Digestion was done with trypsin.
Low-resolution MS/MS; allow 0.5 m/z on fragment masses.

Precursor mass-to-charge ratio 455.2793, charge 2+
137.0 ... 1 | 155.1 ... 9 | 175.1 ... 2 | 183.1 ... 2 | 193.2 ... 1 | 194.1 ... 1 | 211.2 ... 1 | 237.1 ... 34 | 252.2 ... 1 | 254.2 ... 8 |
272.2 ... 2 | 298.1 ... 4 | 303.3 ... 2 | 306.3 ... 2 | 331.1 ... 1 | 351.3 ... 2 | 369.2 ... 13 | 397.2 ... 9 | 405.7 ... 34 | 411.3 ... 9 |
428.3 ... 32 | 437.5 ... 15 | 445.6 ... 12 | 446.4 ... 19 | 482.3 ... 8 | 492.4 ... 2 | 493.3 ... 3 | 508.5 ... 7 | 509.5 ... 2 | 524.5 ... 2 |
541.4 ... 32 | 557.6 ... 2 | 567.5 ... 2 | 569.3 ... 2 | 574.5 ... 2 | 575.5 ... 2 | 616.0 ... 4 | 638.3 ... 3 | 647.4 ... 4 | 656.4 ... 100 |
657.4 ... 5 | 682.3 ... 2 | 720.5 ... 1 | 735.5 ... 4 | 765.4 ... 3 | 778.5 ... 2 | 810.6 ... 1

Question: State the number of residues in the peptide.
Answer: 9 residues in total.

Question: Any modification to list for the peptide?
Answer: None.

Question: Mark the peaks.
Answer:
- y8^2, 405.7
- y5 or b6, 541.4
- parent-H2O^2, 446.4
- y3 or b4, 369.2
- y8-H2O^2 or y8-NH3^2, 397.2
- y2-H2O, 254.2
- b7, 638.3
- y1, 175.1

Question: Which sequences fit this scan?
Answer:
  VGVLATPPR, 90%

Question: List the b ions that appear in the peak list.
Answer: b7.

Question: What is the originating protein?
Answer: MerR family transcriptional regulator (QU38_00740, A0AA40JQN9), residues 16 to 24.